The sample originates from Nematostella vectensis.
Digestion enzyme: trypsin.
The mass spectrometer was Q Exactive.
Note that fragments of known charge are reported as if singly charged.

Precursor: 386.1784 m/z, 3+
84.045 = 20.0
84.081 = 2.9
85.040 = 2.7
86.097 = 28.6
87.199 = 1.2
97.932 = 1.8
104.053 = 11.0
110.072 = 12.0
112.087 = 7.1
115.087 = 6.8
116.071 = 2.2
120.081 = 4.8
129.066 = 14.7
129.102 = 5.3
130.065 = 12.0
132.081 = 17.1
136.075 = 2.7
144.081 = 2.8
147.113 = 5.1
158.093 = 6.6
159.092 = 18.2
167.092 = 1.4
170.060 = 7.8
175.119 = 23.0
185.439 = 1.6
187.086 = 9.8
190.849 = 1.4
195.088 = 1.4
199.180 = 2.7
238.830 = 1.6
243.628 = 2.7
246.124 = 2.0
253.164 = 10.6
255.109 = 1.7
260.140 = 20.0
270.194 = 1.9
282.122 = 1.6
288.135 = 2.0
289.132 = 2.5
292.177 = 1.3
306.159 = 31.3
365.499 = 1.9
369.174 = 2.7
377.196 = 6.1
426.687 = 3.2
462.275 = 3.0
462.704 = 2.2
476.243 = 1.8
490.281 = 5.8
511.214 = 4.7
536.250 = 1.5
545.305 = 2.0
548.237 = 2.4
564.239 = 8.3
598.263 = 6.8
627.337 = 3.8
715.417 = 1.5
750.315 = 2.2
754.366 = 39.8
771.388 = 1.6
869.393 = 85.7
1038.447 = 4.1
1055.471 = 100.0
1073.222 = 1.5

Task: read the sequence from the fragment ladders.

From precursor m/z 386.1784 and charge 3+, the neutral mass comes to 1155.513 Da.

y ions in order from the C-terminus, measured from water plus a proton (19.018):
y1 175.119: +156.101 = R
y2 306.159: +131.040 = M
y4 598.263: +292.104 = tentatively E + Y, order unknown
y5 754.366: +156.103 = R
y6 869.393: +115.027 = D
y7 1055.471: +186.078 = W
The last y ion falls 101.05 short of MH+, which corresponds to T

These steps get as far as TWDR[292.104]MR, leaving the gaps open.

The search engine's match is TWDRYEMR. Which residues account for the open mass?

YE weighs 292.106, for the gap of 292.104.
Its calculated mass is 1155.513 Da, and the precursor gives 1155.513.

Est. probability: 99%
Assignments: 1055.471 is y7, 869.393 is y6, 754.366 is y5, 306.159 is y2, 175.119 is y1, 260.140 is a2, 84.045 is imm(E-18), 159.092 is imm(W), 104.053 is imm(M), 564.239 is internal DRYE, 112.087 is imm(R-17), 598.263 is y4, 158.093 is y1-17, 1038.447 is y7-17, 426.687 is y6-17^2+, 136.075 is imm(Y), 369.174 is y5-17^2+, 289.132 is y2-17, 288.135 is b2